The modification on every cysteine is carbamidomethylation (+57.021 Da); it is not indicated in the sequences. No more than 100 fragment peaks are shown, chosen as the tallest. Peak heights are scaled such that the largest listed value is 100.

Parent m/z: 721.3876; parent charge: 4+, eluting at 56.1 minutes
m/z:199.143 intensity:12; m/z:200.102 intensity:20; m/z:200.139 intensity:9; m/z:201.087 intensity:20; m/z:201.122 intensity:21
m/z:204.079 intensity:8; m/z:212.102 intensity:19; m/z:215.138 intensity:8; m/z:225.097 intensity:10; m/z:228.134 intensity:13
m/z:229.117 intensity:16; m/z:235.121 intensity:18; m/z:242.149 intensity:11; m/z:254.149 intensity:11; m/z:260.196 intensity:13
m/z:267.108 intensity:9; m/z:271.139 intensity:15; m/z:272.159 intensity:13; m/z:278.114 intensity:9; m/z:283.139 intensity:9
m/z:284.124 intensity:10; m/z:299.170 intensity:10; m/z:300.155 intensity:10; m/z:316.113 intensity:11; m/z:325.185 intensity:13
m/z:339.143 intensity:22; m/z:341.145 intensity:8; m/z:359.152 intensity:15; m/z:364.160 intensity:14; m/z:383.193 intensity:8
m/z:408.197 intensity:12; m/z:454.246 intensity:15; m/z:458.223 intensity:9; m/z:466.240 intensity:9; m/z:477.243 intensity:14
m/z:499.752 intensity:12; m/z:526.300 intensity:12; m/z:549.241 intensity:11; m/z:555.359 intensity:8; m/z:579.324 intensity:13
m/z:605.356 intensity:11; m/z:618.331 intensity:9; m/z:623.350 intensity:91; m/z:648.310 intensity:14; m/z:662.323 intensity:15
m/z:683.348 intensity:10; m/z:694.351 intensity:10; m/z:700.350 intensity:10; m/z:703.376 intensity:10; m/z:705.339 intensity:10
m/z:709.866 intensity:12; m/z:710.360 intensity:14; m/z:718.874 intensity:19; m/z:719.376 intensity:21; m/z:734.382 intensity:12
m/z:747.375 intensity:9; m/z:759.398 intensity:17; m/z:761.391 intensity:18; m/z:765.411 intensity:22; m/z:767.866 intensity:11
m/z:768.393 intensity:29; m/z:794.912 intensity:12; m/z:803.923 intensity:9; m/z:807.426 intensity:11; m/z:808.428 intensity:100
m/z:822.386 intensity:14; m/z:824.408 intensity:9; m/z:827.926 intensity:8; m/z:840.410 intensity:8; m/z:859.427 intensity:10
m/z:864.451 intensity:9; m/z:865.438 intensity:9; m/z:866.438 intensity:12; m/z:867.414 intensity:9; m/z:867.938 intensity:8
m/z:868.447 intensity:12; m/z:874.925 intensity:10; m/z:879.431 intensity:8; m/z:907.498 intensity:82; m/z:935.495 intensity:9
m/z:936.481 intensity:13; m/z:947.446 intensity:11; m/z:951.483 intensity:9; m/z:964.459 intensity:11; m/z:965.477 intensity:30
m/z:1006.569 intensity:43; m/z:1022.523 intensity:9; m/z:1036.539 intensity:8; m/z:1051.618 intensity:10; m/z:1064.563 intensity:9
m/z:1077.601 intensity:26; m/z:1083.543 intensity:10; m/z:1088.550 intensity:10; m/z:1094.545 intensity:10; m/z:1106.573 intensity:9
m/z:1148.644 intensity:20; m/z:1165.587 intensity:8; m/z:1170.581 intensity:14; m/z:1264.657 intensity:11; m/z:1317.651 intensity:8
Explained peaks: 260.20 y2 +IK | 526.30 y4 +HE | 623.35 y5 +P | 808.43 y7 +GQ | 907.50 y8 +V | 454.25 y8(2+) | 1006.57 y9 +V | 1077.60 y10 +A | 1148.64 y11 +A | 272.16 b3 +IGT | 700.35 b7 | 683.35 b14(2+) | 718.87 b15(2+) +A | 768.39 b16(2+) +V | 803.92 b17(2+) +A | 867.94 b18(2+) +Q | 734.38 y6-NH3 | 254.15 b3-H2O | 325.19 b4-H2O | 840.41 b9-H2O | 709.87 b15-H2O(2+) | 759.40 b16-H2O(2+) | 794.91 b17-H2O(2+) | 859.43 b18-NH3(2+) | 242.15 internal-AAV | 271.14 internal-AQA | 283.14 internal-GQP | 299.17 internal-VAQ | 300.16 internal-AEV | 359.15 internal-GTAE | 364.16 internal-PHE | 477.24 internal-PHEI | 719.38 b15(2+) M+1 | 868.45 b18(2+) M+1
Plausible peptides:
1. IGTAEVESALVSHAAVAQAAVVGQPHEIK 99%
Molecular formula: C126H208N36O41; Calculated monoisotopic mass: 2881.5298 Da; Error: -2.9 ppm; Bond coverage: 14 of 28; Protein match: Acetyl-coenzyme A synthetase (PHATRDRAFT_22974, B7G9F0); Taxon: Phaeodactylum tricornutum; Neutral mass: 2881.521 Da

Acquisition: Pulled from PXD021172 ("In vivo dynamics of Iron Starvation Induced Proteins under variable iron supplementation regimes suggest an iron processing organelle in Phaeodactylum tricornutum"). Taxon: Phaeodactylum tricornutum. Sample details: material: cells. The enzyme used for digestion was trypsin. MS instrument: Q Exactive Plus.